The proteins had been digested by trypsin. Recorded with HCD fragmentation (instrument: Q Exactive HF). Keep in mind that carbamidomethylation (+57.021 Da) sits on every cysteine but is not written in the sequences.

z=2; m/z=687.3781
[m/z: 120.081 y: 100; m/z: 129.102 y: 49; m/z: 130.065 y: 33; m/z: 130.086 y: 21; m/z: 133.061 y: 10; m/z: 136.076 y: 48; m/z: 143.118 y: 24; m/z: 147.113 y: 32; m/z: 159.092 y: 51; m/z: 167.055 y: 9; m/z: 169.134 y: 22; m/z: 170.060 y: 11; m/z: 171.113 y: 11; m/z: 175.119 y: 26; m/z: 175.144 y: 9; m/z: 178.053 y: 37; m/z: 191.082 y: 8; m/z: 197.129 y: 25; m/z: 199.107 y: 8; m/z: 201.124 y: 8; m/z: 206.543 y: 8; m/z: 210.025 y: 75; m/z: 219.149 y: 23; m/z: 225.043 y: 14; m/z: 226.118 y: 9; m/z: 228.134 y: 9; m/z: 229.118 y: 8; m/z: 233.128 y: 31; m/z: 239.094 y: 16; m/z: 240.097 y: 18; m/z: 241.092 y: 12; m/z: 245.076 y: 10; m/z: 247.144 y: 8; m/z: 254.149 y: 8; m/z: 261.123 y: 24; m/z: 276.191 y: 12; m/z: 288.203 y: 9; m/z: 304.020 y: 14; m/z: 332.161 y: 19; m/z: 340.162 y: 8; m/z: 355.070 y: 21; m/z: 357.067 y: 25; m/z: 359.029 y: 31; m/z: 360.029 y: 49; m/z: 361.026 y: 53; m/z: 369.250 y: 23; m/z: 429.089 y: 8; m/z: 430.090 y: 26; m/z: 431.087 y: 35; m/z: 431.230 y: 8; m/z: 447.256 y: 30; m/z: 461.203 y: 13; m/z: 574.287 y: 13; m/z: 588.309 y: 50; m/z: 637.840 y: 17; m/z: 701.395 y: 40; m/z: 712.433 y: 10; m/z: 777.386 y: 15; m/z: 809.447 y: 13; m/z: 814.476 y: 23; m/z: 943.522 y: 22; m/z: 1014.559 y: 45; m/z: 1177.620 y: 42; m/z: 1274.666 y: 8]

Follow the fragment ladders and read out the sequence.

The 2+ precursor ion, m/z 687.3781, has neutral mass 1372.742 Da.

The y-ion series, read from the C-terminus, with a start of 19.018 (water plus a proton):
y1 175.119: +156.101 = R
y? 588.309: +413.190 = an unassigned stretch
y? 701.395: +113.086 = L/I
y? 814.476: +113.081 = L/I
y? 943.522: +129.046 = E
y? 1014.559: +71.037 = A
y? 1177.620: +163.061 = Y
y? 1274.666: +97.046 = P
From the last y ion to the intact peptide (MH+): 99.08 = V

b series from the N-terminal end, starting value H+ (1.007):
b2 197.129: +196.122 = a gap that may be P + V (this step gives no order)
b4 431.230: +234.101 = a gap that may be A + Y, or F + S, or H + P (this step gives no order)

Putting the steps together: VPYAELL<gap 413.190>R. This is not a full sequence. L = Leu or Ile.

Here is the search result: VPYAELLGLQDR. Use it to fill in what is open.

GLQD weighs 413.191, for the gap of 413.190.
Total: 1372.735 Da calculated, 1372.742 Da from the precursor.

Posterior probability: 0.99
Annotated peaks: y5 (588.309); immonium Y (136.076); y9 (1014.559); y10 (1177.620); y6 (701.395); y1 (175.119); b2 (197.129); y7 (814.476); y8 (943.522); a2 (169.134); internal-PYA (332.161); y11^2+ (637.840); internal-PYAE (461.203); internal-PYAEL (574.287); y11 (1274.666); b4 (431.230)